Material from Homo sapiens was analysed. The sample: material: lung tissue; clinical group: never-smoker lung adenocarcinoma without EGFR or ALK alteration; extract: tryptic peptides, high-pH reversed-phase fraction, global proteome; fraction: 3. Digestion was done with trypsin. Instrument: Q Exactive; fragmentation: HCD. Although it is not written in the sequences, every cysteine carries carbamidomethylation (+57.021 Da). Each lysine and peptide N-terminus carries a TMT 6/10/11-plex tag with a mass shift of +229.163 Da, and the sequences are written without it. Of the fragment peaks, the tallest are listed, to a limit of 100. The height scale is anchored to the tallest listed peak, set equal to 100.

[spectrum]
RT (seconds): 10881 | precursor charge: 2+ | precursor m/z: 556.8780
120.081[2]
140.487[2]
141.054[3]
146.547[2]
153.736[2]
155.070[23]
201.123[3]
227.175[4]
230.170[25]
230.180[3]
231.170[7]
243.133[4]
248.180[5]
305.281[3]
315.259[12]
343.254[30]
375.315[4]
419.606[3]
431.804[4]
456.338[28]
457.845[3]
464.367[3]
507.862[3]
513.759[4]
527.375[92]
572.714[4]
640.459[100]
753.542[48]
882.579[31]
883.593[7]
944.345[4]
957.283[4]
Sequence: LIALLEVL
Conf.: 50%
Not ruled out: LLALLEVL, 50%
Precursor neutral mass: 1111.741 Da
Labelled peaks (first sequence):
231.17	y_2
343.25	b_1
456.34	b_2
527.38	b_3
640.46	b_4
753.54	b_5
882.58	b_6
315.26	a_1
227.18	internal LL
243.13	internal LE
230.17	tag ion